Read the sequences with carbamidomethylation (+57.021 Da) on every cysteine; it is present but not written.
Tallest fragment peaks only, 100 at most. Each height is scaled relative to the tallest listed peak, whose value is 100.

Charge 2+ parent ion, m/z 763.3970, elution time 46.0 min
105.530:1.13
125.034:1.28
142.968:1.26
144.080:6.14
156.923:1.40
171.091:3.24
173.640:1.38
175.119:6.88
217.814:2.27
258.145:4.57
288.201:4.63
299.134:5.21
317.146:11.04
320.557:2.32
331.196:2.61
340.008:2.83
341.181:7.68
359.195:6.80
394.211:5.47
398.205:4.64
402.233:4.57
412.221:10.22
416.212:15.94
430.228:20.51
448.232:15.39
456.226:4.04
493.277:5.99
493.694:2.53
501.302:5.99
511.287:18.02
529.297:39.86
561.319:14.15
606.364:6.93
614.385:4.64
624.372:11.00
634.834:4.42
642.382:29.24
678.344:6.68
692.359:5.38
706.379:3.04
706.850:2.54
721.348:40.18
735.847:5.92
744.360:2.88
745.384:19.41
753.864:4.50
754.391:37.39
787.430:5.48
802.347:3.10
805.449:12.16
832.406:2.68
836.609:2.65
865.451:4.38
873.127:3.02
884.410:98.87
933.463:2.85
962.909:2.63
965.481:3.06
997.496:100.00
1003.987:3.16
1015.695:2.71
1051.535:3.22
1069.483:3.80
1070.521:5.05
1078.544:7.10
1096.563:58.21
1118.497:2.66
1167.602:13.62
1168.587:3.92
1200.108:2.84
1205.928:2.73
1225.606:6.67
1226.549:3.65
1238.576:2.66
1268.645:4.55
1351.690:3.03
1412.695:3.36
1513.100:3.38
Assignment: IGSTAVLYCLCLR
Estimated probability: 99%
Modified residues: only the fixed ones
Formula: C66H112N18O19S2
Monoisotopic mass: 1524.7793 Da
Explained intensity: 78%
Annotation: 175.119 (y1), 288.201 (y2), 448.232 (y3), 561.319 (y4), 721.348 (y5), 884.410 (y6), 997.496 (y7), 1096.563 (y8), 1167.602 (y9), 1268.645 (y10), 634.834 (y10(2+)), 678.344 (y11(2+)), 1412.695 (y12), 706.850 (y12(2+)), 258.145 (b3), 359.195 (b4), 430.228 (b5), 529.297 (b6), 642.382 (b7), 805.449 (b8), 965.481 (b9), 1078.544 (b10), 1238.576 (b11), 1351.690 (b12), 341.181 (b4-18), 412.221 (b5-18), 511.287 (b6-18), 624.372 (b7-18), 787.430 (b8-18), 331.196 (a4), 402.233 (a5), 501.302 (a6), 614.385 (a7), 754.391 (parent-18(2+)), 317.146 (internal GSTA)

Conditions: Experimental condition: run type: standard. The peptide ions were fragmented by HCD. Material: synthetic peptides.